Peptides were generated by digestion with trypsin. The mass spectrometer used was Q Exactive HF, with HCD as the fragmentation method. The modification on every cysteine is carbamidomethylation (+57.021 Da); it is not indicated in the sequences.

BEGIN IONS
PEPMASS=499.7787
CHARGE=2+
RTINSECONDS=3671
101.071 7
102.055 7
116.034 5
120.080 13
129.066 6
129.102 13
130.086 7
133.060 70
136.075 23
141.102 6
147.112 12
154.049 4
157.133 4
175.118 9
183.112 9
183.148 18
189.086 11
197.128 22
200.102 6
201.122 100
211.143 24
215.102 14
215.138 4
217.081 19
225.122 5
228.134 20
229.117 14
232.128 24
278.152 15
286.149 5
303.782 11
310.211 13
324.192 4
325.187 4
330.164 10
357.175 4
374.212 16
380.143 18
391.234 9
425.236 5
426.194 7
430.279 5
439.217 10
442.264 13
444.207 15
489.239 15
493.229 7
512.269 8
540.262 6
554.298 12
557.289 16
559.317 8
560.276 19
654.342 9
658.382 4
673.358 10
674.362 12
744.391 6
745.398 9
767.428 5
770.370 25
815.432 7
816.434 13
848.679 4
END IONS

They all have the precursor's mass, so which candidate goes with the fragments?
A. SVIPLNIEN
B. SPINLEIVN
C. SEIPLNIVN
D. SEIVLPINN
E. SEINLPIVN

Candidate E. b and y ions matched in the spectrum: 2 for A, 4 for B, 6 for C, 3 for D and 9 for E.

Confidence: 99%
What each peak is:
133.06  y1
232.13  y2
217.08  b2
557.29  b5
444.21  b4
215.10  y2-NH3
442.26  y4
310.21  PIV internal
189.09  a2
330.16  b3
654.34  b6
426.19  b4-H2O
102.06  imm E
540.26  b5-NH3
425.24  y4-NH3
767.43  b7
116.03  y1-NH3
357.18  EIN internal
325.19  NLP internal